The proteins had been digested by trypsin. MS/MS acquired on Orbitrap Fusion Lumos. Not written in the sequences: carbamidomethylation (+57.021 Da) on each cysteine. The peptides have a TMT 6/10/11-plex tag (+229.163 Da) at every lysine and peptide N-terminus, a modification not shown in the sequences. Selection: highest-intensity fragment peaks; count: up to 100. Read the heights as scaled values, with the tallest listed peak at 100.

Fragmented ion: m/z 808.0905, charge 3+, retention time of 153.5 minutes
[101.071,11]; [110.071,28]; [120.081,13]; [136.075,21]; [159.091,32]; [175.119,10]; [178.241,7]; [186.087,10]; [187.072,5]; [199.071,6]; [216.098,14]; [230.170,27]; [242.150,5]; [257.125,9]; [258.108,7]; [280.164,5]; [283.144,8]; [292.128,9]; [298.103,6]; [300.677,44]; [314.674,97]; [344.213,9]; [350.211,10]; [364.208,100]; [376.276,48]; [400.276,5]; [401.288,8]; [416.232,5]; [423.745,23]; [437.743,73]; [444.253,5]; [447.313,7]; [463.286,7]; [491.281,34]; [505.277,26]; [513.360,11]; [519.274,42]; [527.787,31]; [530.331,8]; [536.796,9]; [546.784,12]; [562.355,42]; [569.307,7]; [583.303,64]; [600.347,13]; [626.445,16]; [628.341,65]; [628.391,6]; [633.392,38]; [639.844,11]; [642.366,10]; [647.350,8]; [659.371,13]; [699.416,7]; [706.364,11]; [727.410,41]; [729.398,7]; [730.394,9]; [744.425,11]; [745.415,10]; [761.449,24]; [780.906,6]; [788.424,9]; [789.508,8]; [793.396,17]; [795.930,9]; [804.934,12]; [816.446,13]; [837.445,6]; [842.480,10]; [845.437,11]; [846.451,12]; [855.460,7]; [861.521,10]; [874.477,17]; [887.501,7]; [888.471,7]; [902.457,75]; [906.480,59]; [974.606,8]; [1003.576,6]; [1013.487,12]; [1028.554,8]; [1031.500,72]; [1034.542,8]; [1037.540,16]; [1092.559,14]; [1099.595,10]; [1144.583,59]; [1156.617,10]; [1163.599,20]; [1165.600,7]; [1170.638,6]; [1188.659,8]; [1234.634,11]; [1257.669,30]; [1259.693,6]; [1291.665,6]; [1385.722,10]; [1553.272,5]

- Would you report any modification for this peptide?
  Modifications to report: none.

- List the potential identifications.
  NFHVFYQLLEGGEEELLR (99%)

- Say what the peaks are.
  * 101.071 = Q immonium
* 110.071 = H immonium
* 120.081 = F immonium
* 136.075 = Y immonium
* 175.119 = y1
* 187.072 = int. EG
* 230.170 = intact tag
* 242.150 = int. QL
* 292.128 = int. YQ
* 314.674 = b3^2
* 344.213 = b1
* 364.208 = b4^2
* 401.288 = y3
* 437.743 = b5^2
* 463.286 = a2
* 491.281 = b2
* 519.274 = b6^2
* 530.331 = y4
* 583.303 = b7^2
* 600.347 = a3
* 628.341 = b3
* 639.844 = b8^2
* 659.371 = y5
* 699.416 = a4
* 727.410 = b4
* 780.906 = b11-NH3^2
* 845.437 = y7
* 874.477 = b5
* 902.457 = y8
* 1013.487 = y9-H2O
* 1031.500 = y9
* 1037.540 = b6
* 1144.583 = y10
* 1165.600 = b7
* 1257.669 = y11
* 1385.722 = y12

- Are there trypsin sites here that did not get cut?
  No.

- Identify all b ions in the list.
  b1, b2, b3, b4, b5, b6, b7 and b8.